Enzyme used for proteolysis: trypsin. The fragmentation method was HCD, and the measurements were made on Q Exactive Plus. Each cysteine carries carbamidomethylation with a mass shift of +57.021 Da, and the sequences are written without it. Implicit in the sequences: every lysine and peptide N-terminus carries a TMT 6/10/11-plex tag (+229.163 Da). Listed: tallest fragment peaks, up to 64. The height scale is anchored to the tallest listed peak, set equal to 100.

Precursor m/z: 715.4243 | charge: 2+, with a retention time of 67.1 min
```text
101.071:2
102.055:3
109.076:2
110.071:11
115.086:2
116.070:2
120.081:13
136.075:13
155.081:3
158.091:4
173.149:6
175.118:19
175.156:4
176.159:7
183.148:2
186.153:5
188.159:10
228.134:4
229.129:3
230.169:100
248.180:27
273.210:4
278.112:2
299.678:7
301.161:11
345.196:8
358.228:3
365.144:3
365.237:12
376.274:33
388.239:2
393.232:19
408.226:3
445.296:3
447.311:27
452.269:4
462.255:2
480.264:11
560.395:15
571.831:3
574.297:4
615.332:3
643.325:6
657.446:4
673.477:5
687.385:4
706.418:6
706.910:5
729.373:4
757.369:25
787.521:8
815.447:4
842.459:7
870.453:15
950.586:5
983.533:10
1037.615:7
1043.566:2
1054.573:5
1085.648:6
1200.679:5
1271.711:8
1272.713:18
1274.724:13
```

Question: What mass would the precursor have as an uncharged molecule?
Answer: Taking the proton mass 1.00728 off the m/z and then multiplying by 2 gives 1428.834 Da.

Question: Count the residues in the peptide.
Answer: Length: 8 residues.

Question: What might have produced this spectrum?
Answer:
- YSYNLLAK - 99%

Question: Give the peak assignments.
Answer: y1 at 376.274; y2 at 447.311; y3 at 560.395; y4 at 673.477; y5 at 787.521; y6 at 950.586; y7 at 1037.615; b1 at 393.232; b2 at 480.264; b3 at 643.325; b4 at 757.369; b5 at 870.453; b6 at 983.533; b7 at 1054.573; b2-H2O at 462.255; a1 at 365.237; a2 at 452.269; a3 at 615.332; a4 at 729.373; a5 at 842.459; prec-H2O²⁺ at 706.418; prec-NH3²⁺ at 706.910; int(SYN) at 365.144; imm. Y at 136.075; tag ion at 230.169

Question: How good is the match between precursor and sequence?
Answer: That is an error of -2.9 ppm, since the calculated m/z is 715.4264.